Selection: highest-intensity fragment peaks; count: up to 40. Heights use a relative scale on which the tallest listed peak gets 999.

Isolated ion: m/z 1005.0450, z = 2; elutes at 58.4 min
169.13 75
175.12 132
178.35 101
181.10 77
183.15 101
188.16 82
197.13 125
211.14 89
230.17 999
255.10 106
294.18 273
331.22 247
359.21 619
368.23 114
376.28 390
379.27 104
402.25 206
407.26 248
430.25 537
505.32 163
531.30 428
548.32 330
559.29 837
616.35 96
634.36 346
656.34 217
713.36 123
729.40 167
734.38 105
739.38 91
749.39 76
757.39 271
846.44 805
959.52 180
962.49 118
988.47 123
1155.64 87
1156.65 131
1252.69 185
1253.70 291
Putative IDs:
1. (tmt)-EAEPTPPVLPDEEK(tmt), 99%
Calculated mass: 2008.0770 Da | Mass error: -0.8 ppm | Intensity explained: 80% | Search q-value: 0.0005 | Taxon: Homo sapiens | Residues whose order the peaks leave open: P7-V8
Peak labels: 376.28 is y1 | 505.32 is y2 | 634.36 is y3 | 749.39 is y4 | 846.44 is y5 | 959.52 is y6 | 1155.64 is y8 | 1252.69 is y9 | 359.21 is b1 | 430.25 is b2 | 559.29 is b3 | 656.34 is b4 | 757.39 is b5 | 616.35 is y3-H2O | 739.38 is b5-H2O | 331.22 is a1 | 402.25 is a2 | 531.30 is a3 | 729.40 is a5 | 169.13 is internal-PV-CO | 183.15 is internal-LP-CO | 197.13 is internal-PV | 211.14 is internal-LP | 294.18 is internal-PPV | 407.26 is internal-PPVL | 230.17 is whole tag

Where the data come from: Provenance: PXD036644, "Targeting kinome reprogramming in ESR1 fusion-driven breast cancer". Species in the dataset: Homo sapiens and Mus musculus. Experimental condition: material: patient-derived xenograft tumor; clinical group: ER-positive breast cancer; fraction: 05. Proteins were cut into peptides with trypsin. The peptide ions were fragmented by HCD; the mass spectrometer was LTQ Orbitrap.